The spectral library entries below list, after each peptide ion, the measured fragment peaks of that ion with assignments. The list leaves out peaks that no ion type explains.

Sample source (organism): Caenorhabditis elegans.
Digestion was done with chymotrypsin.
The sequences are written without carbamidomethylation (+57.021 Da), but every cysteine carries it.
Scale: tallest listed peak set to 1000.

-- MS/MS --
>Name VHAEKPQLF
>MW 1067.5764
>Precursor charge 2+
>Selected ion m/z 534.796
M/Z	Int.	Annotation
969.517	676	y8
952.492	69	y8-17
886.481	53	b8-17
832.456	382	y7
790.423	49	b7
773.396	82	b7-17
761.419	79	y6
632.378	119	y5
565.310	46	b5
504.283	580	y4
487.256	106	y4-17
467.299	71	internal-KPQL
466.241	67	internal-HAEK
437.215	121	b4
339.203	335	internal-PQL
338.146	56	internal-HAE
320.136	41	internal-HAE-18
308.172	188	b3
279.171	125	y2
237.135	1000	b2
226.155	45	internal-KP
226.119	441	internal-PQ
209.140	345	a2
209.104	149	internal-HA
181.109	43	internal-HA-28
166.087	248	y1
120.081	188	imm F
110.071	256	imm H
Estimated confidence: 99%